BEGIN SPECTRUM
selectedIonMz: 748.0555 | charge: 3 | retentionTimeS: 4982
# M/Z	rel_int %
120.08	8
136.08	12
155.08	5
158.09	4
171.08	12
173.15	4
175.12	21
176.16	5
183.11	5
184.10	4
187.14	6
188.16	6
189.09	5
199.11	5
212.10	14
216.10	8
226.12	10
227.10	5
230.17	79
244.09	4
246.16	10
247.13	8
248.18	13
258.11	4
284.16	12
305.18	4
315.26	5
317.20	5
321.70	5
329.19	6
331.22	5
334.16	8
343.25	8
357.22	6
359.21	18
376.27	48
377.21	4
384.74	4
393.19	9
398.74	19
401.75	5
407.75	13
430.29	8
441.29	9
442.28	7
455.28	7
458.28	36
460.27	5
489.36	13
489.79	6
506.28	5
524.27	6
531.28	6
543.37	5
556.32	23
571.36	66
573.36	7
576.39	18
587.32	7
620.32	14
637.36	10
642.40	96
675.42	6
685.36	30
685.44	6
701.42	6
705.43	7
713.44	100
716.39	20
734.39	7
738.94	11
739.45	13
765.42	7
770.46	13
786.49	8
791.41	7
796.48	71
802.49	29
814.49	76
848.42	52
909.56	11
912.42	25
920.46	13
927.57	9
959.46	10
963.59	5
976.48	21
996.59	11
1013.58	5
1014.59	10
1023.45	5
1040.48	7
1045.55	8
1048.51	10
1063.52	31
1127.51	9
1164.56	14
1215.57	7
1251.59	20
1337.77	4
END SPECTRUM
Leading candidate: [TMT6plex]-EVLAATLSTSQYENLM[Oxidation]AR [0.99]
Modified residues: a TMT 6/10/11-plex tag on the N-terminus and oxidation on M16
Molecular formula: C93[13C]4H161N24[15N]O33S
Bonds covered: 15 of 17
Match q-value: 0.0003
Measured neutral mass: 2241.145 Da
Residues whose order the peaks leave open: S8-T9, Y12-E13
Marked peaks:
175.12,y1
246.16,y2
393.19,y3
506.28,y4
620.32,y5
912.42,y7
1040.48,y8
1127.51,y9
359.21,b1
458.28,b2
571.36,b3
642.40,b4
713.44,b5
814.49,b6
927.57,b7
158.09,y1-NH3
329.19,y3-CH4SO
442.28,y4-CH4SO
556.32,y5-CH4SO
685.36,y6-CH4SO
848.42,y7-CH4SO
976.48,y8-CH4SO
1023.45,y8-NH3
1063.52,y9-CH4SO
1164.56,y10-CH4SO
1251.59,y11-CH4SO
796.48,b6-H2O
909.56,b7-H2O
996.59,b8-H2O
331.22,a1
430.29,a2
543.37,a3
685.44,a5
786.49,a6
171.08,int. ST-H2O
189.09,int. ST
216.10,int. SQ
244.09,int. EN
136.08,immonium Y
230.17,intact tag

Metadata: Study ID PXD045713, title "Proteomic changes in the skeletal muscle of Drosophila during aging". Species: Drosophila melanogaster. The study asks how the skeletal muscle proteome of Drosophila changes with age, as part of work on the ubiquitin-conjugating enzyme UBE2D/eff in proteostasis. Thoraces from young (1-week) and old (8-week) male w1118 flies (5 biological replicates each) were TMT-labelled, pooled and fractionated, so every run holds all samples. Conditions of this sample: run type: fraction series; strain: w1118; material: thorax (skeletal muscle), male; mixed conditions: age 1 week and 8 weeks; fraction: 1. The peptides result from digestion with trypsin. Instrument: Orbitrap Fusion, HCD.